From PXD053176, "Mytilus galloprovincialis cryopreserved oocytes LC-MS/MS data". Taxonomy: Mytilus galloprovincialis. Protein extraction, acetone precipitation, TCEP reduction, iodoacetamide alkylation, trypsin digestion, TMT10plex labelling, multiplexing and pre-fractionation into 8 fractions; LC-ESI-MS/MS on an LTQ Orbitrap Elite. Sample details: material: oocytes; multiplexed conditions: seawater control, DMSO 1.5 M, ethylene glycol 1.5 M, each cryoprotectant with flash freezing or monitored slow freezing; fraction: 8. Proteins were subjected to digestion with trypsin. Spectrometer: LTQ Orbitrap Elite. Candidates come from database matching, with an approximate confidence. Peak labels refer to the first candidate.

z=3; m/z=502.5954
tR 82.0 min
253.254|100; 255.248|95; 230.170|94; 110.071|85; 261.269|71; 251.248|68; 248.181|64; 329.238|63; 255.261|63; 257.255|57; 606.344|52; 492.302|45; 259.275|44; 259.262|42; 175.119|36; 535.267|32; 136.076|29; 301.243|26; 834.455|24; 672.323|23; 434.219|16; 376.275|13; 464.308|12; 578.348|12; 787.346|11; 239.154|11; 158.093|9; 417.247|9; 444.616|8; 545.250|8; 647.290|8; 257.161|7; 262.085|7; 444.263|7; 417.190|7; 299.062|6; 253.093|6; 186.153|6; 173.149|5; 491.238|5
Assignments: 110.071 [H immonium]; 136.076 [Y immonium]; 158.093 [y1-NH3]; 175.119 [y1]; 230.170 [tag ion]; 257.161 [y2-NH3]; 301.243 [a1]; 329.238 [b1]; 417.190 [y3-NH3]; 434.219 [y3]; 464.308 [a2]; 492.302 [b2]; 535.267 [y4]; 578.348 [a3]; 606.344 [b3]; 672.323 [y5]; 787.346 [y6]; 834.455 [b5]
Likeliest peptide: (tmt)-VYNLDHTC(cam)VR
ID confidence: 0.90
Other candidates: none close
Formula: C62[13C]4H105N18[15N]O19S
Error: -1.0 ppm
Bond coverage: 8 of 9
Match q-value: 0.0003
Protein's organism: Mytilus galloprovincialis
Precursor neutral mass: 1504.764 Da